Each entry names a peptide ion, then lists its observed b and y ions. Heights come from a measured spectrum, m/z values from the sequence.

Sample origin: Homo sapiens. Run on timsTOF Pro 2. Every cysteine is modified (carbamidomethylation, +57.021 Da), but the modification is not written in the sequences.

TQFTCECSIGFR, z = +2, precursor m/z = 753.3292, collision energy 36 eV
mz:377.182 int:100.0 (b3)
mz:379.209 int:87.5 (y3)
mz:492.293 int:77.2 (y4)
mz:638.260 int:75.7 (b5)
mz:868.398 int:74.3 (y7)
mz:1276.545 int:72.1 (y10)
mz:230.114 int:65.4 (b2)
mz:478.230 int:63.2 (b4)
mz:579.325 int:61.8 (y5)
mz:739.356 int:59.6 (y6)
mz:1127.450 int:32.3 (b9)
mz:1014.366 int:30.2 (b8)
mz:1028.429 int:27.2 (y8)
mz:1129.476 int:22.8 (y9)

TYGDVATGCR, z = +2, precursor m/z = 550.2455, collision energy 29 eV
mz:564.256 int:100.0 (y5)
mz:437.167 int:82.0 (b4)
mz:265.118 int:77.5 (b2)
mz:835.373 int:73.9 (y8)
mz:998.436 int:56.7 (y9)
mz:663.324 int:54.9 (y6)
mz:493.219 int:48.7 (y4)
mz:392.171 int:47.8 (y3)
mz:536.235 int:42.3 (b5)
mz:778.351 int:39.6 (y7)

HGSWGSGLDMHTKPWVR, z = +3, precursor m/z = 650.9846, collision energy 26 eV
mz:907.444 int:100.0 (y16++)
mz:557.319 int:63.1 (y4)
mz:835.417 int:58.7 (y14++)
mz:282.120 int:56.7 (b3)
mz:878.933 int:56.3 (y15++)
mz:697.817 int:55.1 (b13++)
mz:633.770 int:54.6 (b12++)
mz:786.462 int:50.2 (y6)
mz:527.784 int:49.0 (y8++)
mz:839.383 int:46.6 (b15++)
mz:669.274 int:42.5 (b7)
mz:897.385 int:40.1 (b9)
mz:1169.588 int:28.7 (y9)
mz:685.414 int:22.7 (y5)
mz:1028.425 int:21.1 (b10)
mz:585.298 int:11.3 (y9++)

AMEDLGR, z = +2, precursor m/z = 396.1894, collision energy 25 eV
mz:460.251 int:100.0 (y4)
mz:589.294 int:91.0 (y5)
mz:232.140 int:52.4 (y2)
mz:345.224 int:51.9 (y3)
mz:720.334 int:36.5 (y6)